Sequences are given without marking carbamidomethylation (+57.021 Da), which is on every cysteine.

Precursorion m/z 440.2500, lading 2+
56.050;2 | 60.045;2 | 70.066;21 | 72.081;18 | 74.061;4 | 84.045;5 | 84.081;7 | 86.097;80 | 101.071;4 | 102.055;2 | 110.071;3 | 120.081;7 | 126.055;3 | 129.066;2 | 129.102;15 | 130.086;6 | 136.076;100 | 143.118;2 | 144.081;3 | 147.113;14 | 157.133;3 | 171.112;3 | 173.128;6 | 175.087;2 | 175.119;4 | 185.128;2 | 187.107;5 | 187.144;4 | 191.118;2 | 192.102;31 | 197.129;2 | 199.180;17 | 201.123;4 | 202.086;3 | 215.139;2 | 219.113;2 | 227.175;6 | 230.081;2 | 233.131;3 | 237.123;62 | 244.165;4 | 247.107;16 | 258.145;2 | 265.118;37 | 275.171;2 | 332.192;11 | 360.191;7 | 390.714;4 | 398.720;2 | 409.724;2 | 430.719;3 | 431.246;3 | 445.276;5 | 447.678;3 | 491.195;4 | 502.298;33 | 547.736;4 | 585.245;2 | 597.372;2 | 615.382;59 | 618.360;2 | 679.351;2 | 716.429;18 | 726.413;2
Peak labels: 147.11 y1, 275.17 y2, 332.19 y3, 445.28 y4, 502.30 y5, 615.38 y6, 716.43 y7, 265.12 b2, 129.10 y1-H2O, 130.09 y1-NH3, 258.15 y2-NH3, 247.11 b2-H2O, 360.19 b3-H2O, 237.12 a2, 431.25 parent-H2O²⁺, 143.12 int. LG-CO, 171.11 int. LG, 187.14 int. TL-CO, 197.13 int. TL-H2O, 215.14 int. TL, 74.06 immonium T, 84.05 immonium Q-NH3, 84.08 immonium K-NH3, 86.10 immonium L/I, 101.07 immonium Q, 136.08 immonium Y
Best candidate: YTLGLGQK (prob. 0.99)
Elemental formula: C40H66N10O12
Theoretical neutral mass: 878.4862 Da
Backbone bonds with an ion: 7 of 7
Source protein: Hydroxymethylglutaryl-CoA synthase (CNAG_02896, J9VQ15)
Measured neutral mass: 878.485 Da
Order taken from the database: none

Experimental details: The biological source of the sample is Cryptococcus neoformans VNI. Peptides were generated by digestion with trypsin. These spectra were measured on Q Exactive HF.